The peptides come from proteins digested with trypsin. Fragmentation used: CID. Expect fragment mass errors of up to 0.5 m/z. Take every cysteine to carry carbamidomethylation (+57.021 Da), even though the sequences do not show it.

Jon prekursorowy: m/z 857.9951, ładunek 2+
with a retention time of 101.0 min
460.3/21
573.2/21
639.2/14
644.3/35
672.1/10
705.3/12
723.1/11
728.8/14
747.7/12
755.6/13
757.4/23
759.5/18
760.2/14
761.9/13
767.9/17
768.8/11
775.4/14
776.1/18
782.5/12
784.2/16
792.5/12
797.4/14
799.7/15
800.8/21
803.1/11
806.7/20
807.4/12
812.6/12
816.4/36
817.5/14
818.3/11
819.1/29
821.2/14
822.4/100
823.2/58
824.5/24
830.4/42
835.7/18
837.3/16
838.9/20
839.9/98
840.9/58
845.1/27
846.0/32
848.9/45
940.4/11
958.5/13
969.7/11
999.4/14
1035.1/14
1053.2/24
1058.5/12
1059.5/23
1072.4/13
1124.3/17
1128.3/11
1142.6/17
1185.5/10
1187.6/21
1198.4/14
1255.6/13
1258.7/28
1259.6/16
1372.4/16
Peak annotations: 848.9 parent-18^2, 644.3 y6, 1258.7 y12, 757.4 y7, 573.2 y5, 460.3 y4, 1187.6 y11, 1142.6 b11, 1259.6 y12 iso1, 639.2 b6-18, 1255.6 b12, 958.5 b9, 1058.5 y10, 940.4 b9-18
Best candidate: ELTIAEAETIALSILK
Confidence: 0.99
Chemical formula: C77H135N17O26 | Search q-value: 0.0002